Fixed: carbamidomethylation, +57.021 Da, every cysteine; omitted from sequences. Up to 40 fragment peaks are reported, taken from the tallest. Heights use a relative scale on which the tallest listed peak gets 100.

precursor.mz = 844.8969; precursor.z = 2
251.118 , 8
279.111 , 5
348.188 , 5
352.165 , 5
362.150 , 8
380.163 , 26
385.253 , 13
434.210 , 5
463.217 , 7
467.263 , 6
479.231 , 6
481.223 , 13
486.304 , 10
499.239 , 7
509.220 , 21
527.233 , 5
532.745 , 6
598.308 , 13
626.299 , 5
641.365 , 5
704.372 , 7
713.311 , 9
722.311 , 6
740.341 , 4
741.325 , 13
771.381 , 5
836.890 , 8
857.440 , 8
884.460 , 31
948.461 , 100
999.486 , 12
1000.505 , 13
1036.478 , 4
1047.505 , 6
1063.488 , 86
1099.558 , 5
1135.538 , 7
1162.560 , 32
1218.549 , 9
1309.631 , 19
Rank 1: MFTFVDPM(ox)SMTPLR 0.90 or MFTFVDPMSM(ox)TPLR 0.05
The peaks do not settle the modification site.
Precursor mass error: +1.2 ppm; Cleavages seen: 8 of 13; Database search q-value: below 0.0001; Observed mass: 1687.779 Da
Assignments, taking the likeliest candidate:
251.118 , 8 a2
279.111 , 5 b2
348.188 , 5 TFV internal
352.165 , 5 a3
362.150 , 8 b3-H2O
380.163 , 26 b3
385.253 , 13 y3
434.210 , 5 ?
463.217 , 7 TFVD internal
467.263 , 6 ?
479.231 , 6 ?
481.223 , 13 ?
486.304 , 10 y4
499.239 , 7 a4
509.220 , 21 b4-H2O
527.233 , 5 b4
532.745 , 6 ?
598.308 , 13 a5
626.299 , 5 b5
641.365 , 5 ?
704.372 , 7 y6
713.311 , 9 ?
722.311 , 6 ?
740.341 , 4 ?
741.325 , 13 b6
771.381 , 5 ?
836.890 , 8 ?
857.440 , 8 ?
884.460 , 31 y8-CH4SO
948.461 , 100 y8
999.486 , 12 y9-CH4SO
1000.505 , 13 ?
1036.478 , 4 ?
1047.505 , 6 ?
1063.488 , 86 y9
1099.558 , 5 ?
1135.538 , 7 ?
1162.560 , 32 y10
1218.549 , 9 ?
1309.631 , 19 y11

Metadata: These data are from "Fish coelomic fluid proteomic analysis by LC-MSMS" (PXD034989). Whole fluids stacked on NuPAGE gel and in-gel trypsin digested; HPLC fractions digested in solution. nanoLC on Aurora C18 column with 120 min (fluids) or 40 min (fractions) gradient, timsTOF Pro PASEF DDA. The protease used was trypsin. Instrument used: timsTOF Pro.